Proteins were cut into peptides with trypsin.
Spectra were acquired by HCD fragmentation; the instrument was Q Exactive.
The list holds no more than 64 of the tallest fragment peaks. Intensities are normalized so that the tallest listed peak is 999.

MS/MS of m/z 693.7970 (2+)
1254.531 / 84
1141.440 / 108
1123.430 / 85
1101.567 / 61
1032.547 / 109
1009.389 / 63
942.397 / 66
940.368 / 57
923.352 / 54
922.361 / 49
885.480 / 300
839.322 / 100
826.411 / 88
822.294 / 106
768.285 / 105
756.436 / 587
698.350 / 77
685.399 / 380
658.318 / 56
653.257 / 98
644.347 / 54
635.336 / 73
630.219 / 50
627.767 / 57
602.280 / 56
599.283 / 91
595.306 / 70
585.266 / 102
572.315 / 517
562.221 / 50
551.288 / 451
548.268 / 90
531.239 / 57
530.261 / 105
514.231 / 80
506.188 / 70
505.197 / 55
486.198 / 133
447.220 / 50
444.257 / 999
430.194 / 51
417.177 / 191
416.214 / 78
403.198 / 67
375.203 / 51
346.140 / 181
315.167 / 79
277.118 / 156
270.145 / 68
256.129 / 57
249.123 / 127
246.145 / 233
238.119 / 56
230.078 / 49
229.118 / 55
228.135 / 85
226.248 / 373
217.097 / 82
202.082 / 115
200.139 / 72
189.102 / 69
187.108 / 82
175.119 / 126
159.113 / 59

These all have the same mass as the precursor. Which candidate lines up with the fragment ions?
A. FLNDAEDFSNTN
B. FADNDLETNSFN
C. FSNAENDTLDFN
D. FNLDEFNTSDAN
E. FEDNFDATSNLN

E, namely FEDNFDATSNLN. Per candidate, the matched b and y ions number 2 for A, 1 for B, 1 for C, 2 for D and 11 for E.

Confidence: confident
What each peak is: y2 (246.145), b2 (277.118), a2 (249.123), b10 (1141.440), b7-NH3 (822.294), b6 (768.285), y5-H2O (530.261), b7 (839.322), b5 (653.257), y5 (548.268), b10-H2O (1123.430), y2-H2O (228.135), b11 (1254.531), internal-SNL (315.167), internal-TSNL (416.214), b4 (506.188), b9-H2O (1009.389), b8 (940.368), y5-NH3 (531.239), y6-NH3 (602.280), y2-NH3 (229.118), y4-NH3 (430.194), y4 (447.220), b8-H2O (922.361)